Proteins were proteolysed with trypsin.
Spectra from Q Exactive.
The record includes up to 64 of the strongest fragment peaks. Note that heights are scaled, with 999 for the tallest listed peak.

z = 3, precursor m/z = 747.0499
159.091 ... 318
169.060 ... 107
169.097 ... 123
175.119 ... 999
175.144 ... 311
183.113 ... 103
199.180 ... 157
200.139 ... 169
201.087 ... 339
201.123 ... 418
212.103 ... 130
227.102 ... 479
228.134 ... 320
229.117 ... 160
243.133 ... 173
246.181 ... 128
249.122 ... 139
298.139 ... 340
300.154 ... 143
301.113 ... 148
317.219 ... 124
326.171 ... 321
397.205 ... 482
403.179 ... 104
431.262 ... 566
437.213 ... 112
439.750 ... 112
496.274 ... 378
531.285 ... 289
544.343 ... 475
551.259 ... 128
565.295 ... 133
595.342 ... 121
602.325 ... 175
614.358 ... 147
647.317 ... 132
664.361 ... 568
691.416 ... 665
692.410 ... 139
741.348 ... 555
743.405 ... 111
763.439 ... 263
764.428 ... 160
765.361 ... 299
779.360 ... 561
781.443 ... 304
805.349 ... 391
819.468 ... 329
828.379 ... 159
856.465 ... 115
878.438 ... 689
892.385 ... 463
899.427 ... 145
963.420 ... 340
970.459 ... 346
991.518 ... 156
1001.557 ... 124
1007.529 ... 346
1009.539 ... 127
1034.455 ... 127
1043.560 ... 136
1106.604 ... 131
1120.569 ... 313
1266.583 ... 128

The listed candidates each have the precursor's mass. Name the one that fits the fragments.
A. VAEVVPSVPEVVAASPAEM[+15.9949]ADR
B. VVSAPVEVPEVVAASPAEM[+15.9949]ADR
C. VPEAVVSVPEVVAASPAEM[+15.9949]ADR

C fits best.

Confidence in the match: almost certain, 99%
Annotated peaks: 175.119 y1, 298.139 int(PEA), 300.154 int(EAV), 326.171 b3, 397.205 b4, 403.179 y7 2+, 496.274 b5, 595.342 b6, 664.361 b7-H2O, 741.348 y7-CH4SO, 763.439 b8-H2O, 781.443 b8, 805.349 y7, 828.379 y8-CH4SO, 892.385 y8, 963.420 y9, 970.459 y10-CH4SO, 1007.529 b10, 1034.455 y10, 1106.604 b11